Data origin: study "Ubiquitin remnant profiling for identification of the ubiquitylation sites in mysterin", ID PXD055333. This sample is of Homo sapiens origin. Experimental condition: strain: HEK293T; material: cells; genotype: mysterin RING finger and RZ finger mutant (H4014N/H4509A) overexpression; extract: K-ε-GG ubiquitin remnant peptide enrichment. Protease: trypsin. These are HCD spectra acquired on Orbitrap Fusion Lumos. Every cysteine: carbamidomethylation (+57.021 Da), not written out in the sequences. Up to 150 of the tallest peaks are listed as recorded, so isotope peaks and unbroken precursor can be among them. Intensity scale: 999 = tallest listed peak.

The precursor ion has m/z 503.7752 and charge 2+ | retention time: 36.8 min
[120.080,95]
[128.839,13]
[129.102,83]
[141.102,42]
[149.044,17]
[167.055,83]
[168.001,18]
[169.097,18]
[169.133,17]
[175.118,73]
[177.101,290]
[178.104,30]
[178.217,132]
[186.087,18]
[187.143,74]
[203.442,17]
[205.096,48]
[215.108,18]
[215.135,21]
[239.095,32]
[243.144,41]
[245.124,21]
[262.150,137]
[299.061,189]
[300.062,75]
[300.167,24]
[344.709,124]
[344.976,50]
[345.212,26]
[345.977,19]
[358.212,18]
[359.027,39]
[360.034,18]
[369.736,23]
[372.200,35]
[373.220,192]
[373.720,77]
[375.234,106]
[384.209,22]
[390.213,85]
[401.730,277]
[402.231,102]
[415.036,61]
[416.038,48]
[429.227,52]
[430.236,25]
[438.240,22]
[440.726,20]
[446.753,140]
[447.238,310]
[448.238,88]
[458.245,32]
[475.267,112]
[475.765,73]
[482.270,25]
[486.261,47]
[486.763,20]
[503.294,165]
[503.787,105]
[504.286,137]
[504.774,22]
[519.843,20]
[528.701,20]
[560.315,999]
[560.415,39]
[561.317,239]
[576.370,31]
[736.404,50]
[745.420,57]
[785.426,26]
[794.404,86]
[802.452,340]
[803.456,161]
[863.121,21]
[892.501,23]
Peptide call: GFK[+114.0429]GQLSR [confident, 99%]
PTMs: a diglycine remnant of ubiquitin on K3 | Elemental formula: C43H71N15O13 | Theoretical neutral mass: 1005.5356 Da | Mass error: +0.3 ppm | Matched intensity: 59% | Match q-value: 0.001 | Protein match: Protein YIPF3 (YIPF3, Q9GZM5) | Protein positions: 84-91 | Organism: Homo sapiens | Residues the ladder does not order: G4-Q5
Annotation: imm(F) = 120.080, y1 = 175.118, a2 = 177.101, a2 13C = 178.104, internal GQ = 186.087, b2 = 205.096, y4-H2O^2 = 243.144, y2-NH3 = 245.124, y2 = 262.150, internal K[+114.0429]G = 300.167, y3-NH3 = 358.212, y3 = 375.234, internal FK[+114.0429] = 390.213, y6^2 = 401.730, y6^2 13C = 402.231, b3-H2O = 429.227, b3 = 447.238, b3 13C = 448.238, y7^2 = 475.267, y7^2 13C = 475.765, y4-NH3 = 486.261, y5 = 560.315, y5 13C = 561.317, y6-NH3 = 785.426, y6 = 802.452, y6 13C = 803.456